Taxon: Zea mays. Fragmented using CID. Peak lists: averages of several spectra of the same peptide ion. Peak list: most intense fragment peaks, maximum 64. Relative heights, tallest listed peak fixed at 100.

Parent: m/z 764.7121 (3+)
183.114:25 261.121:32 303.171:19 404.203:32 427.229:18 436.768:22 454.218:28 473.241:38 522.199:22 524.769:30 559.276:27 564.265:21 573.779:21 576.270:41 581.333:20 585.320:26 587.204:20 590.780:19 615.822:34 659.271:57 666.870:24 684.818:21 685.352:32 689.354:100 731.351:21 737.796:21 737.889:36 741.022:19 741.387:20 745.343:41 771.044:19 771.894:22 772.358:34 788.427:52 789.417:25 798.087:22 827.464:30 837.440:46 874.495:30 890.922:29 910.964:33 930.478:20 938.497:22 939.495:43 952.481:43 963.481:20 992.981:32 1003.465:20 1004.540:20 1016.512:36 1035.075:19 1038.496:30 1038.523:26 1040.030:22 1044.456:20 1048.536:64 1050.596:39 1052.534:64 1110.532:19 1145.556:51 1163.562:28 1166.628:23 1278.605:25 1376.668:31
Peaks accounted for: 576.270 -> y(5), 689.354 -> y(6) +L, 788.427 -> y(7) +V, 1048.536 -> y(9) +PY, 524.769 -> y(9)(2+), 1163.562 -> y(10) +D, 1278.605 -> y(11) +N[Deamidated], 585.320 -> b(6), 745.343 -> b(7) +C[Carbamidomethyl], 1145.556 -> y(10)-H2O, 573.779 -> y(10)-NH3(2+), 454.218 -> b(5)-H2O, 789.417 -> y(7)+i
Top candidate: GIDSVIC[Carbamidomethyl]VAVN[Deamidated]DPYVLDGWAK
Conf.: fairly high
Elemental formula: C103H158N24O33S
Calculated mass: 2291.1144 Da
Share of listed intensity explained: 27%
Backbone bonds with an ion: 8 of 20
Residues the ladder does not order: G1-I6, V8-V10, P13-Y14, D17-K21